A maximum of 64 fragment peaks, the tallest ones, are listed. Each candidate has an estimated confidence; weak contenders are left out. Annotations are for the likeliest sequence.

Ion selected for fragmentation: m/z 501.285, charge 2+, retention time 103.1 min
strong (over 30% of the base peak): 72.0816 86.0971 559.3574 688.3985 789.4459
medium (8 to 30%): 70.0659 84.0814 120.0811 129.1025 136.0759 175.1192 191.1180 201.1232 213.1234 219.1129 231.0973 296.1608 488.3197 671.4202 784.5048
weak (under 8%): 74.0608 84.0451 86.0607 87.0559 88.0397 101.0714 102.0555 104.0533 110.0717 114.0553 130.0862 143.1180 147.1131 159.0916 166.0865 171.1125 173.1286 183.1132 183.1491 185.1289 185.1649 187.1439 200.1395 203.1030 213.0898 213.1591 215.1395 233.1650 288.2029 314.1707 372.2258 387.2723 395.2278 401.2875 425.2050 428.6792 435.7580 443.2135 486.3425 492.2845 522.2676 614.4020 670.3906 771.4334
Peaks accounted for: y1+ = 175.12, y2+ = 288.20, y3+ = 401.29, y4+ = 488.32, y5+ = 559.36, y6+ = 688.40, y7+ = 789.45, y7++ = 395.23, b1+ = 114.06, b2+ = 213.12, b3+ = 314.17, b4+ = 443.21, y6-H2O+ = 670.39, y7-H2O+ = 771.43, y8-H2O++ = 435.76, b3-H2O+ = 296.16, b4-H2O+ = 425.21, a1+ = 86.06, a2+ = 185.13, precursor-H2O++ = 492.28, int(VT-CO) = 173.13, int(VT-H2O) = 183.11, int(VT) = 201.12, int(TE-CO) = 203.10, int(TE) = 231.10, V immonium = 72.08, T immonium = 74.06, E-H2O immonium = 84.05, L/I immonium = 86.10, E immonium = 102.06
Call: [+42.0106]-AVTEASLLR
Estimated probability: 0.99
Next best: none
Mods: acetylation on the N-terminus
Formula: C43H76N12O15
Monoisotopic mass: 1000.5553 Da
Explained intensity: 66%
Backbone bonds with an ion: 8 of 8
Protein match: E3 ubiquitin-protein ligase FANCL (FANCL, Q9NW38)
Residues: 2-10
Protein's organism: Homo sapiens
Probable second peptide in the scan: AFLGQVLVR, 2+, precursor 501.81. Ions: b2+ = 219.11, y3+ = 387.27, y4+ = 486.34, y5+ = 614.40, y6+ = 671.42, y7+ = 784.50

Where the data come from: The sample derives from Homo sapiens. Conditions of this sample: material: glioblastoma cell line cells. The fragmentation method was HCD.